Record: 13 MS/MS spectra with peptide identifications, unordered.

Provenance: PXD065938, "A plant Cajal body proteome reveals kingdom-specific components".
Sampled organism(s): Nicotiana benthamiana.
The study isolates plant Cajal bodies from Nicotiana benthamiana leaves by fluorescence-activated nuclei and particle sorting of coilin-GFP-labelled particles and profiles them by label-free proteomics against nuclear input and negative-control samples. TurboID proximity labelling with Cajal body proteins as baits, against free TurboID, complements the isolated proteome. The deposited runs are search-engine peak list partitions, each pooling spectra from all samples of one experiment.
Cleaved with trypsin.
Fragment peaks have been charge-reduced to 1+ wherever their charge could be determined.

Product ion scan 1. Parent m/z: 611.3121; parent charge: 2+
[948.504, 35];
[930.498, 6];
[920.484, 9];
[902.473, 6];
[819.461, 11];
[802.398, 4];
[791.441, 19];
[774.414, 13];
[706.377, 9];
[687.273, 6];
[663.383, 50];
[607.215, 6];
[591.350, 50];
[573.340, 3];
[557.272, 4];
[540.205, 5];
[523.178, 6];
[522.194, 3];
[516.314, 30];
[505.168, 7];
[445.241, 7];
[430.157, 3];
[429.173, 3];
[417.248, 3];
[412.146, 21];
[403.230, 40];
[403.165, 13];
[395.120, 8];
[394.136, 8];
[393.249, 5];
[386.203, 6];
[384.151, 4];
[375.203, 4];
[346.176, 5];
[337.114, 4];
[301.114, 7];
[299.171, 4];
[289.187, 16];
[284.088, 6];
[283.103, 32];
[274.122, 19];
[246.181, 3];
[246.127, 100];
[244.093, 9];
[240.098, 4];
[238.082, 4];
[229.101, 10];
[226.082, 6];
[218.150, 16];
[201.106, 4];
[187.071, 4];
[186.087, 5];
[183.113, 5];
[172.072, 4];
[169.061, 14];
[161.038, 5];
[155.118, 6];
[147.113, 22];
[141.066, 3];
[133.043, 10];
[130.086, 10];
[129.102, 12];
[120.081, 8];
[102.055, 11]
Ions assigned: a2 at 246.127, y5 at 591.350, y8 at 948.504, y1 at 147.113, b2 at 274.122, b3 at 403.165, y1-18 at 129.102, y7 at 819.461, imm. E at 102.055, y1-17 at 130.086, a1 at 133.043, y6 at 706.377, imm. F at 120.081, internal PTFV at 445.241, y8-18 at 930.498, internal PTF at 346.176, y3 at 393.249, y2 at 246.181, y5-18 at 573.340
Assignment: C(cam)IELDPTFVK [very strong, 99%]
Modifications: carbamidomethylation on C1 | Neutral mass: 1220.610 Da | Order not shown by the fragments: C1-I2, P6-T7

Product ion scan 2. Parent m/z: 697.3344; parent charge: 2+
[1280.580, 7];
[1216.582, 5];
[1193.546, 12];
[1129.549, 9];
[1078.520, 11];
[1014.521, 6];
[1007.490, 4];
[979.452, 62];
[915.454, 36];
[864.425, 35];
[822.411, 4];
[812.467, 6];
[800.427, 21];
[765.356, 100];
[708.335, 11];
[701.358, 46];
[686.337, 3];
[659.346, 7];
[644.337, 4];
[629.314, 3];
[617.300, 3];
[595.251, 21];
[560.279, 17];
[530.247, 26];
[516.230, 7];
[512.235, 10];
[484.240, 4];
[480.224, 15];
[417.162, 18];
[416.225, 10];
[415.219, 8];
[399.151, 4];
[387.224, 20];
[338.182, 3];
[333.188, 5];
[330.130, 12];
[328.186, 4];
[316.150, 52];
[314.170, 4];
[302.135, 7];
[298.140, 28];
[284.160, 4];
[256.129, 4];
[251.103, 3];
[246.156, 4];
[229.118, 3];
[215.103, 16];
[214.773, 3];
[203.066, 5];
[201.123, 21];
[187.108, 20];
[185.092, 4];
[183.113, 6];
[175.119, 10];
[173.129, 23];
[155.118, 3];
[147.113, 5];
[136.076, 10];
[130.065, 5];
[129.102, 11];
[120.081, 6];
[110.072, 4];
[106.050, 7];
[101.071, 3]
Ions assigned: y7 at 765.356, y9 at 979.452, b3 at 316.150, y7-64 at 701.358, y9-64 at 915.454, y8 at 864.425, b3-18 at 298.140, b5 at 530.247, a2 at 173.129, y8-64 at 800.427, b2 at 201.123, y5 at 595.251, internal DV-28 at 187.108, a4 at 387.224, internal SDVD at 417.162, internal DV at 215.103, y4 at 480.224, internal DVD at 330.130, y11 at 1193.546, y10 at 1078.520, y6 at 708.335, y1 at 175.119, b5-18 at 512.235, y4-64 at 416.225, y11-64 at 1129.549, b4 at 415.219, y12 at 1280.580, internal SDV at 302.135, y10-64 at 1014.521, b2-18 at 183.113, y12-64 at 1216.582, internal SD at 203.066, y3 at 333.188, y6-64 at 644.337, internal VDV at 314.170, internal ID at 229.118, b6 at 629.314, b7 at 686.337
Assignment: LSDVDVGIDM(ox)GTR [very strong, 99%]
Modifications: oxidation on M10 | Neutral mass: 1392.654 Da | Order not shown by the fragments: G11-T12

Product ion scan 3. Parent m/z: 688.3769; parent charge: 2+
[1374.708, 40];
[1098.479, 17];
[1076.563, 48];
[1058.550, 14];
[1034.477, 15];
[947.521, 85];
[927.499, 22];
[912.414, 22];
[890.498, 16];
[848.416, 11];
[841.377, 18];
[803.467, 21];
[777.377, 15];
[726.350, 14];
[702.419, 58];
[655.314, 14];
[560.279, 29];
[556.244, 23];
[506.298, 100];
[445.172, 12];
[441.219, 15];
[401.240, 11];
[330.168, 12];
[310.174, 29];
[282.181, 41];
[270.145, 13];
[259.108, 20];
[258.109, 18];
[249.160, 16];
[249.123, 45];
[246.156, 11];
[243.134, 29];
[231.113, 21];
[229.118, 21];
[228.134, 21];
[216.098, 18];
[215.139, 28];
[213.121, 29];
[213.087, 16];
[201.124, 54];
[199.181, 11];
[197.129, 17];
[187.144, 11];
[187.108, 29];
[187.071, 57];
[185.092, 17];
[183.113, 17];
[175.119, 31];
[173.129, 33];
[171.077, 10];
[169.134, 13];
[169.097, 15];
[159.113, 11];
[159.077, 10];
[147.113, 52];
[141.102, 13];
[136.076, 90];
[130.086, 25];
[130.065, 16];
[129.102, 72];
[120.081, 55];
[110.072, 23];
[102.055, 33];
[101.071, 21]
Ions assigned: y4 at 506.298, imm. Y at 136.076, y9 at 947.521, y1-18 at 129.102, y6 at 702.419, y1 at 147.113, y10 at 1076.563, b3-18 at 282.181, imm. E at 102.055, b2 at 187.108, y2 at 310.174, y1-17 at 130.086, y7 at 803.467, y8 at 890.498, b2-18 at 169.097, y10-18 at 1058.550, internal SLE at 330.168, a2 at 159.113
Assignment: VSLEGSTPVPVYK [very strong, 99%]
Modifications: none | Neutral mass: 1374.739 Da | Order not shown by the fragments: V1-S2, P8-V9, P10-V11

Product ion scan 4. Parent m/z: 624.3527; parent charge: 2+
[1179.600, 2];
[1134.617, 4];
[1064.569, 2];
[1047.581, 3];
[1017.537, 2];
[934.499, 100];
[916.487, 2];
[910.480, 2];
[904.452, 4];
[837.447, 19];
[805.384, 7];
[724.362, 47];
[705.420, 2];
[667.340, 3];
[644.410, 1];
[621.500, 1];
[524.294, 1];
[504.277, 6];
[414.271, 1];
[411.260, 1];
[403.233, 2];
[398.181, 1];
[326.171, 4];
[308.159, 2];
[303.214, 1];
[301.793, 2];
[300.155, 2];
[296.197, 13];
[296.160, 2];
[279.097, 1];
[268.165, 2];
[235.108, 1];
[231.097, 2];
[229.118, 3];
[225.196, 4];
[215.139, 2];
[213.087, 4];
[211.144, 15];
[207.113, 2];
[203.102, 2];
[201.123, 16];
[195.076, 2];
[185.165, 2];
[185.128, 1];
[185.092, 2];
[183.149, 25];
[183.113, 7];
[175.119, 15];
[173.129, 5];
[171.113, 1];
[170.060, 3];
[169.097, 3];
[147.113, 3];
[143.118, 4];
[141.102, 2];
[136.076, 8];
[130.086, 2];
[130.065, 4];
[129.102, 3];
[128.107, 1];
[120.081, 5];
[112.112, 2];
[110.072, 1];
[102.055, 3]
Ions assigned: y8 at 934.499, y6 at 724.362, internal LP-28 at 183.149, y7 at 837.447, b2 at 201.123, y1 at 175.119, internal LP at 211.144, b3-18 at 296.197, imm. Y at 136.076, b2-18 at 183.113, y4 at 504.277, a2 at 173.129, internal LG-28 at 143.118, y10 at 1134.617, internal LD at 229.118, y9 at 1047.581, y5 at 667.340, internal PLG at 268.165, y3 at 403.233, internal TL at 215.139, y8-18 at 916.487, internal LG at 171.113, y9(2+) at 524.294, b4 at 411.260
Assignment: LSLPLGYTLDR [very strong, 99%]
Modifications: none | Neutral mass: 1246.691 Da | Order not shown by the fragments: L9-D10

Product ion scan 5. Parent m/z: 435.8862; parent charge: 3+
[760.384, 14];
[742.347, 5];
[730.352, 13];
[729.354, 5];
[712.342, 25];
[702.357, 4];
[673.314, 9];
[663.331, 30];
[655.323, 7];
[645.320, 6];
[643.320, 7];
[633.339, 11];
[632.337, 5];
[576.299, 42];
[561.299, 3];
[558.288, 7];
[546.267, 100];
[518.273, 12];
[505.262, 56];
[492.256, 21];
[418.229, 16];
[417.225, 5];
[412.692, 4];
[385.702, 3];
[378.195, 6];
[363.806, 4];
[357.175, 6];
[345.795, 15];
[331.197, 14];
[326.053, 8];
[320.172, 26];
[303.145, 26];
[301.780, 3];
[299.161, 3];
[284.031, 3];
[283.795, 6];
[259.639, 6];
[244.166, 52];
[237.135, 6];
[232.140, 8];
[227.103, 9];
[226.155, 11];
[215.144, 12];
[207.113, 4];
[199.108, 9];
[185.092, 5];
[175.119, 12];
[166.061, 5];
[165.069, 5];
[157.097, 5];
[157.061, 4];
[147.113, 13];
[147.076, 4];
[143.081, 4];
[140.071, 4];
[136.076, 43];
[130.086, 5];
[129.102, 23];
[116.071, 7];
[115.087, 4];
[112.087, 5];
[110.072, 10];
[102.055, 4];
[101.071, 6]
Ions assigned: b4 at 546.267, y5 at 505.262, y2 at 244.166, imm. Y at 136.076, y6 at 576.299, y7 at 663.331, b2 at 320.172, b2-17 at 303.145, b6-18 at 712.342, y1-18 at 129.102, y4 at 418.229, y3 at 331.197, y8 at 760.384, b6 at 730.352, y1 at 147.113, a4 at 518.273, y2-18 at 226.155, internal PE-28 at 199.108, internal PE at 227.103, b5 at 643.320, y6-18 at 558.288, y7-18 at 645.320, internal PS at 185.092, y3-18(2+) at 157.097, b3 at 417.225, imm. R-17 at 112.087, y1-17 at 130.086, imm. E at 102.055, a6 at 702.357
Assignment: YRPEPSASSSPK [very strong, 99%]
Modifications: none | Neutral mass: 1304.637 Da | Order not shown by the fragments: Y1-R2

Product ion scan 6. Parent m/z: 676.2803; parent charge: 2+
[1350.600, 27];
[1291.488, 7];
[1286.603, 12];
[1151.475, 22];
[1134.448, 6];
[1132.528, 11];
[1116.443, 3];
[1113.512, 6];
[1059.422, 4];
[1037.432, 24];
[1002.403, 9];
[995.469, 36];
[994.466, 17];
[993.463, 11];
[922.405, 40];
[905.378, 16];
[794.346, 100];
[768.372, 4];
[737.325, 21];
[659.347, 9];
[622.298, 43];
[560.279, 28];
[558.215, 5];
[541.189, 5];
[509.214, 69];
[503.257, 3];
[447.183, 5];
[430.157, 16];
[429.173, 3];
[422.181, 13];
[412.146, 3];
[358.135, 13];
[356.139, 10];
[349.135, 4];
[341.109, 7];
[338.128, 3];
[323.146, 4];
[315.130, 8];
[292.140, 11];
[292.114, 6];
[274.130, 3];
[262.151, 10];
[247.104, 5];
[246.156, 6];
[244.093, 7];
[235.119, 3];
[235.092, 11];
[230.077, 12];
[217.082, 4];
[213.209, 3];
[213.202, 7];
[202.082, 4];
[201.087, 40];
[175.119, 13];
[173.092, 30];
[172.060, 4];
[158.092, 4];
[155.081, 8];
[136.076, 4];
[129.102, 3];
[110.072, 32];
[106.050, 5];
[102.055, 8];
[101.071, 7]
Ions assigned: y7 at 794.346, y4 at 509.214, y5 at 622.298, y8 at 922.405, b2 at 201.087, a2 at 173.092, y9 at 1037.432, y10 at 1151.475, y6 at 737.325, y8-17 at 905.378, b4 at 430.157, y3 at 422.181, internal NDQ at 358.135, y1 at 175.119, internal ND at 230.077, y2 at 262.151, imm. E at 102.055, b3 at 315.130, internal EN at 244.093, imm. Q at 101.071, y10-17 at 1134.448, b5-17 at 541.189, b5 at 558.215, y1-17 at 158.092, internal ND-28 at 202.082, b4-18 at 412.146
Assignment: AENDQGDISC(cam)SR [very strong, 99%]
Modifications: carbamidomethylation on C10 | Neutral mass: 1350.546 Da | Order not shown by the fragments: A1-E2

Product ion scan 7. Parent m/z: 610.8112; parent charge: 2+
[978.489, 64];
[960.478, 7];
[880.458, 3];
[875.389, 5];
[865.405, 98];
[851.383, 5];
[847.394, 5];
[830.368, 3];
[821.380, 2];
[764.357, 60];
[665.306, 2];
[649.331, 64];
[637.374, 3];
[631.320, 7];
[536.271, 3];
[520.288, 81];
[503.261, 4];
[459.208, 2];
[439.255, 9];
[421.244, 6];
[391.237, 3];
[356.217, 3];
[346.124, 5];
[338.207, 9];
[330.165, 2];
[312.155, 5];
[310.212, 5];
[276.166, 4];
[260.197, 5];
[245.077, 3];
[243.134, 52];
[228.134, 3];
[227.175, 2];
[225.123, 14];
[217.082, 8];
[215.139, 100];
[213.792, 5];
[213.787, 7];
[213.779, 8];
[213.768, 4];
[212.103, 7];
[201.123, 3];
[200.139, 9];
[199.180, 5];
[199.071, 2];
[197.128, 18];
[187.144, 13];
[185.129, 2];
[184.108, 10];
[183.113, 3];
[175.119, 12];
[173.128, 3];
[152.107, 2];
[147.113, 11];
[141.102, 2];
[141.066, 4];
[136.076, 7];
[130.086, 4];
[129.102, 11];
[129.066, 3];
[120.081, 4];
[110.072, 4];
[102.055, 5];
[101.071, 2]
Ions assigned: a2 at 215.139, y7 at 865.405, y4 at 520.288, y5 at 649.331, y8 at 978.489, y6 at 764.357, b2 at 243.134, b2-18 at 225.123, y1 at 175.119, b4-18 at 439.255, b3-18 at 338.207, internal TD at 217.082, y5-18 at 631.320, y8-18 at 960.478, internal TDE at 346.124, internal LTD-18 at 312.155, internal LL-28 at 199.180, y7-18 at 847.394, a1 at 102.055, imm. F at 120.081, y4-17 at 503.261, y2 at 276.166, internal DE at 245.077, b3 at 356.217, internal LTDE at 459.208, internal TD-18 at 199.071, internal LL at 227.175, internal LTD at 330.165
Assignment: ELLTDEPFTR [very strong, 99%]
Modifications: none | Neutral mass: 1219.608 Da | Order not shown by the fragments: E1-L2, P7-F8

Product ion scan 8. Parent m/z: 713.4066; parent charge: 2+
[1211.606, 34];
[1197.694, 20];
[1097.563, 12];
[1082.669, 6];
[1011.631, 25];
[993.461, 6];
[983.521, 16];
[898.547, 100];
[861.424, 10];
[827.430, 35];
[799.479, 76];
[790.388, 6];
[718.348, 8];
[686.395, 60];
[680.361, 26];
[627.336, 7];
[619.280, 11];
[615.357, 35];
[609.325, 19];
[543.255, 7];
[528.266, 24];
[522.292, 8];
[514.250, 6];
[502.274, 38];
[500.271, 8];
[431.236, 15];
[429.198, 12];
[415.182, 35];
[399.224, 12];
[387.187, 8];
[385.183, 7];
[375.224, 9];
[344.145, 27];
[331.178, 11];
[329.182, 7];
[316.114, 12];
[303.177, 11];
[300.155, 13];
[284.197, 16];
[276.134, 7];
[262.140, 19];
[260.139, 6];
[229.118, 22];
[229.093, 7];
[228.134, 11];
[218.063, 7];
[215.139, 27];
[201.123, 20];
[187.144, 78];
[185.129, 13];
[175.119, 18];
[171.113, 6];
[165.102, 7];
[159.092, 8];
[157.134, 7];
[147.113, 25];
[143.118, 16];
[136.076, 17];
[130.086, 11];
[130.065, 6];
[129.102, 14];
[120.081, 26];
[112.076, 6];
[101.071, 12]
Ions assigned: y8 at 898.547, y7 at 799.479, y6 at 686.395, y4 at 502.274, y5 at 615.357, b4 at 415.182, b3 at 344.145, y9 at 1011.631, b5 at 528.266, b2 at 229.118, y11 at 1197.694, a2 at 201.123, b6-18 at 609.325, y1 at 175.119, internal AIV at 284.197, y3 at 431.236, internal AI at 185.129, internal DAI at 300.155, internal EDAI at 429.198, imm. Q at 101.071, internal EDA at 316.114, internal DAIV at 399.224, y2 at 303.177, a5 at 500.271, a4 at 387.187, internal AI-28 at 157.134, b6 at 627.336, y10 at 1082.669
Assignment: VEDAIVLALAQQR [very strong, 99%]
Modifications: none | Neutral mass: 1424.799 Da | Order not shown by the fragments: V1-E2

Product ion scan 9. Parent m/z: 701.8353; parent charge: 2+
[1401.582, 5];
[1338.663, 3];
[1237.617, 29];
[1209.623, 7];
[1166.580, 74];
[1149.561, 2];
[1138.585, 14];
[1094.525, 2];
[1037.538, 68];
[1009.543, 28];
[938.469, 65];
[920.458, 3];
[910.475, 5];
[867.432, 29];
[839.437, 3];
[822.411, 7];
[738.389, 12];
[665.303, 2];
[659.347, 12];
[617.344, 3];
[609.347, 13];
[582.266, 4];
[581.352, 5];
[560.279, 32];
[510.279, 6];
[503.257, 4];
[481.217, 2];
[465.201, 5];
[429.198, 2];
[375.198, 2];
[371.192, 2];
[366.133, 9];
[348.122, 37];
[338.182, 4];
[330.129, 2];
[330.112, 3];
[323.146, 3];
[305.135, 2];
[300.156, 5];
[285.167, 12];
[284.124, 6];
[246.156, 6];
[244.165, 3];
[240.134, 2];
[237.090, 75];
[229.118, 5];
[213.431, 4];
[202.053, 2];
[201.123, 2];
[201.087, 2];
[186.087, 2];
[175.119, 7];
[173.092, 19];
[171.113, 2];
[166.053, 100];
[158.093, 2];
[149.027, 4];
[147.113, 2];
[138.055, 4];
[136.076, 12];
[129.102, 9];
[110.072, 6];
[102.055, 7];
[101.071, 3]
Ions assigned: y1 at 166.053, y2 at 237.090, b10 at 1166.580, b9 at 1037.538, b8 at 938.469, y3-18 at 348.122, b7 at 867.432, b11 at 1237.617, a9 at 1009.543, y2-64 at 173.092, a10 at 1138.585, b5 at 609.347, b2 at 285.167, b6 at 738.389, y3 at 366.133, a11 at 1209.623, imm. E at 102.055, b4 at 510.279, a8 at 910.475, internal VE at 229.118, internal EAV at 300.156, a5 at 581.352, y4 at 465.201, b8-18 at 920.458, a7 at 839.437, imm. Q at 101.071, internal EA at 201.087, internal AV at 171.113, internal VE-28 at 201.123, internal EEA at 330.129, b10-17 at 1149.561, internal VEEA at 429.198, internal AVEA at 371.192
Assignment: RQPQVEEAVEAM(ox) [very strong, 99%]
Modifications: oxidation on M12 | Neutral mass: 1401.656 Da | Order not shown by the fragments: R1-Q2, P3-Q4

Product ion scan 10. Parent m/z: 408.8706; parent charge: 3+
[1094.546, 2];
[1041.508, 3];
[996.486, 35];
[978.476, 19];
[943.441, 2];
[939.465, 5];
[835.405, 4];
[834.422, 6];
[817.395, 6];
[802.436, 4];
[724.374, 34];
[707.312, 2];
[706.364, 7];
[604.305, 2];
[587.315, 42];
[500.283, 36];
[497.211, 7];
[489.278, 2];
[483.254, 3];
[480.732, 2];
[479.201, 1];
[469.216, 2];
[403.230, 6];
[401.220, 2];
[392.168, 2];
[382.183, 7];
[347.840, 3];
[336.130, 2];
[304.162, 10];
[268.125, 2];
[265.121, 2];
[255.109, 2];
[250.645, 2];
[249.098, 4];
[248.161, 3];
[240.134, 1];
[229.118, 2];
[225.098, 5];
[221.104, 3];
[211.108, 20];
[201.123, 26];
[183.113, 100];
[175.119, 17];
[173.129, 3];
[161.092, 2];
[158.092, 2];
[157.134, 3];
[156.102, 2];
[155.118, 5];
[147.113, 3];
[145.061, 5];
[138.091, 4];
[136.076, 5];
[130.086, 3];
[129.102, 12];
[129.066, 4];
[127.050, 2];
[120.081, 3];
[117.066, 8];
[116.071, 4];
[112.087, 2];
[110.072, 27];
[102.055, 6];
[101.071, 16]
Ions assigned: y5 at 587.315, y4 at 500.283, y9 at 996.486, y6 at 724.374, imm. H at 110.072, a2 at 201.123, b2-18 at 211.108, y9-18 at 978.476, y1 at 175.119, imm. Q at 101.071, y2 at 304.162, internal GS-28 at 117.066, y6-18 at 706.364, y7-18 at 834.422, a1 at 102.055, y3 at 403.230, internal HS at 225.098, y8 at 939.465, internal GS at 145.061, y7-17 at 835.405, y4-17 at 483.254, y4(2+) at 250.645, b2 at 229.118, internal GS-18 at 127.050, y1-17 at 158.092, imm. R-17 at 112.087, b7-18 at 707.312
Assignment: EVGSQHSPVER [very strong, 99%]
Modifications: none | Neutral mass: 1223.590 Da | Order not shown by the fragments: E1-V2, S4-Q5

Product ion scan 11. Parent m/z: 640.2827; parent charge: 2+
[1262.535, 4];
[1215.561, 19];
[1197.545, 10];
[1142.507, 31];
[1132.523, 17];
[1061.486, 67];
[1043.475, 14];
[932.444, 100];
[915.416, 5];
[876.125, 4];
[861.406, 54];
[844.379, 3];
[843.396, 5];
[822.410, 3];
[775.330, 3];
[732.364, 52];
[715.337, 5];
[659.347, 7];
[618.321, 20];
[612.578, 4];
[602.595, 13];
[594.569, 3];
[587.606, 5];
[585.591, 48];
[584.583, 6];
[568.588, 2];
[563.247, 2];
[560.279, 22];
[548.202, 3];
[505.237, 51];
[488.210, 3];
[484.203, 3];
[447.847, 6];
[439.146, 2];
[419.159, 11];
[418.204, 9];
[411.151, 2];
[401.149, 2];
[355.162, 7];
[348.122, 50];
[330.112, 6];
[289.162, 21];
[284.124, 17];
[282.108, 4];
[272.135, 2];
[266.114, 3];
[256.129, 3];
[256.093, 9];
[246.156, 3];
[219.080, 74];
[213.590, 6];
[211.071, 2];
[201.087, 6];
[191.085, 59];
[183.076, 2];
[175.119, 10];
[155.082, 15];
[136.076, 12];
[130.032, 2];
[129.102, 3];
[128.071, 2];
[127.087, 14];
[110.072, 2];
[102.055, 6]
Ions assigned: y8 at 932.444, b2 at 219.080, y9 at 1061.486, a2 at 191.085, y7 at 861.406, y6 at 732.364, y4 at 505.237, b3 at 348.122, y2 at 289.162, y5 at 618.321, y10 at 1132.523, b3-64 at 284.124, b2-64 at 155.082, y9-18 at 1043.475, b4 at 419.159, y1 at 175.119, y3 at 418.204, b4-64 at 355.162, internal AE at 201.087, imm. E at 102.055, b3-18 at 330.112, y6-17 at 715.337, y8-17 at 915.416, y7-18 at 843.396, b5 at 548.202, y7-17 at 844.379, y4-17 at 488.210, b7 at 775.330, b5-64 at 484.203, y2-17 at 272.135, b4-18 at 401.149, internal AE-18 at 183.076
Assignment: M(ox)AEAENLSENR [very strong, 99%]
Modifications: oxidation on M1 | Neutral mass: 1278.551 Da | Order not shown by the fragments: none

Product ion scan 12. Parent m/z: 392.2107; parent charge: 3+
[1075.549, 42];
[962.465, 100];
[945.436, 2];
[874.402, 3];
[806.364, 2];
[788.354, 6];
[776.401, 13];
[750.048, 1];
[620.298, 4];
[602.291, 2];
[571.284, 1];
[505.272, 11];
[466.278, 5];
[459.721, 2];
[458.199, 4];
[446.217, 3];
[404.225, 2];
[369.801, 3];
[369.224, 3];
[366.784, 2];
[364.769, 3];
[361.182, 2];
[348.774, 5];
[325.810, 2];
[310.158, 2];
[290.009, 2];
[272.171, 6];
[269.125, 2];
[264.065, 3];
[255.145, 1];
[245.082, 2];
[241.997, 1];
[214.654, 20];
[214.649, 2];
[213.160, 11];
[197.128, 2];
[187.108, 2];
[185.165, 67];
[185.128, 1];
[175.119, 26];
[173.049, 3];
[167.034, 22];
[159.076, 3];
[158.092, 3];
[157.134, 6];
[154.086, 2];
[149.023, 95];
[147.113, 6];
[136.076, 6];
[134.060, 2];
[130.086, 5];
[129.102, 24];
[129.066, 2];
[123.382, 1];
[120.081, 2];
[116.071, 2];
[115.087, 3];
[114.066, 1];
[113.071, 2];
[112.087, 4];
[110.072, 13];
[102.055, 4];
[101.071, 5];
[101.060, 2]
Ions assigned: y8 at 962.465, a2 at 185.165, y9 at 1075.549, y1 at 175.119, y6 at 776.401, y4 at 505.272, b2 at 213.160, internal IA-28 at 157.134, imm. Q at 101.071, y5 at 620.298, imm. R-17 at 112.087, internal ADRD at 458.199, y1-17 at 158.092, y7(2+) at 446.217, y7-17 at 874.402, y3 at 404.225, y5-18 at 602.291, y8-17 at 945.436, internal IA at 185.128
Assignment: VIADRDTTQR [very strong, 99%]
Modifications: none | Neutral mass: 1173.610 Da | Order not shown by the fragments: T8-Q9

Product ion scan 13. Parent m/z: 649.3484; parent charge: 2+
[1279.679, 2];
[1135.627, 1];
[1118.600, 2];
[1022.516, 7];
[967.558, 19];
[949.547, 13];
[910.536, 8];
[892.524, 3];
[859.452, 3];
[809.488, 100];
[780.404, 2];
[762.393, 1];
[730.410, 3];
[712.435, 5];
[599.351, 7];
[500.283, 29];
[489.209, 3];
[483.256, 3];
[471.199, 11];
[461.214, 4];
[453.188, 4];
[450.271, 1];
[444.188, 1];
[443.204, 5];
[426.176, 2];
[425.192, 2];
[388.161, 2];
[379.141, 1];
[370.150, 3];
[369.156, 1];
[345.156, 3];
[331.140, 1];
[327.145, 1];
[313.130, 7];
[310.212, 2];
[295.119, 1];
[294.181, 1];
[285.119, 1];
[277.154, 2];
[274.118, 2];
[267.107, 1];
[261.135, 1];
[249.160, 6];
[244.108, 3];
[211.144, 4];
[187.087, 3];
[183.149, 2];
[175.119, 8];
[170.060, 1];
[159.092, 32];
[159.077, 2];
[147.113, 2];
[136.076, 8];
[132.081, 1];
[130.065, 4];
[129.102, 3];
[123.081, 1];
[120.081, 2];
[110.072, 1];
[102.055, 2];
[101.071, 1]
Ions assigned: y7 at 809.488, imm. W at 159.092, y4 at 500.283, y9 at 967.558, y9-18 at 949.547, b5-18 at 471.199, y8 at 910.536, y1 at 175.119, b3-18 at 313.130, y5 at 599.351, y6 at 712.435, a5 at 461.214, internal PL at 211.144, b4-18 at 370.150, internal WGT at 345.156, internal WG at 244.108, b5 at 489.209, y8-18 at 892.524, y4-17 at 483.256, b8-18 at 780.404, internal GT at 159.077, internal PLV at 310.212, imm. E at 102.055, internal SW at 274.118, b4 at 388.161, internal PL-28 at 183.149, internal WGT-18 at 327.145, b3 at 331.140, y10-18 at 1135.627
Assignment: GSWGTPLVPVER [very strong, 99%]
Modifications: none | Neutral mass: 1296.682 Da | Order not shown by the fragments: G1-W3, P9-E11